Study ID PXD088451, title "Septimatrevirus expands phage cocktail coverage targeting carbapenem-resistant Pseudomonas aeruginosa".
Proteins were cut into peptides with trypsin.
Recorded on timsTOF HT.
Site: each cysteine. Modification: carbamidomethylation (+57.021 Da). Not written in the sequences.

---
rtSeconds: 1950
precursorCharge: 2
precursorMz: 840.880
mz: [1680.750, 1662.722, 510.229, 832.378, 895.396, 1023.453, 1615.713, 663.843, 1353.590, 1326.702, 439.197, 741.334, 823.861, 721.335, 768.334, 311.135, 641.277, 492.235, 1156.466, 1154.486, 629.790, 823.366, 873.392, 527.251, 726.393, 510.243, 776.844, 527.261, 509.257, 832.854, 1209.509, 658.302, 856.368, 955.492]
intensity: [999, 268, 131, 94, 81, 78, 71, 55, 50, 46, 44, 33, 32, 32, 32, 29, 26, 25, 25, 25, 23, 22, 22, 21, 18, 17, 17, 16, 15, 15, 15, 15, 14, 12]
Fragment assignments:
ion	m/z
y6	721.34
y8	895.40
y9	1023.45
y10	1154.49
y12	1353.59
y13^2	741.33
y14^2	776.84
b5	527.26
b6	658.30
b8	873.39
b3-NH3	311.14
b4-NH3	439.20
b5-NH3	510.23
b6-NH3	641.28
b7-H2O	768.33
b8-NH3	856.37
parent-NH3^2	832.38
parent	1680.75
Candidates: {"QAQQAMQSSTQDMAR": 0.99}
Molecular formula: C64H109N23O26S2
Monoisotopic mass: 1679.7356 Da
Cleavages seen: 8 of 14
Measured neutral mass: 1679.745 Da
Order taken from the database: Q4-A5, T10-R15